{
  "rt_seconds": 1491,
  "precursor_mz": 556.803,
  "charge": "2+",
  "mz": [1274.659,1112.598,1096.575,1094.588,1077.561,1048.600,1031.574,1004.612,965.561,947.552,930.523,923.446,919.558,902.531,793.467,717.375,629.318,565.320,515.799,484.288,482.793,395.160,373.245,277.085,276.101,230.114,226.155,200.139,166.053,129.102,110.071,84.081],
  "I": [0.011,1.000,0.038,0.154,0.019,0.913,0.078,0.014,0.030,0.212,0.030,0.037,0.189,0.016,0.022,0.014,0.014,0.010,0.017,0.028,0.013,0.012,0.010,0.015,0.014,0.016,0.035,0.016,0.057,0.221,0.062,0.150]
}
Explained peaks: {"y1 +M(ox)": 166.05, "y5": 629.32, "b4": 484.29, "b8": 947.55, "y5-CH4SO": 565.32, "b7-NH3": 793.47, "b8-NH3": 930.52, "a8": 919.56, "precursor": 1112.60, "immonium H": 110.07}
Putative peptide: VIRDRVAHM(ox) (good, 90%)
Modified residues: oxidation on M9 | Elemental formula: C46H81N17O13S | Protein: Spectrin beta chain, non-erythrocytic 1 (SPTBN1, Q01082) | Position in protein: 608-616 | Species: Homo sapiens | Observed mass: 1111.591 Da | Stretches of unproven order: V1-D4, R5-H8

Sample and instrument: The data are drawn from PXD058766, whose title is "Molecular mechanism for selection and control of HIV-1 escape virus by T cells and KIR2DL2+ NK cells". Species listed for the study: Homo sapiens and Human immunodeficiency virus 1. Was there a digestion step? No, the peptides were measured without protease treatment. Data acquired on Q Exactive HF.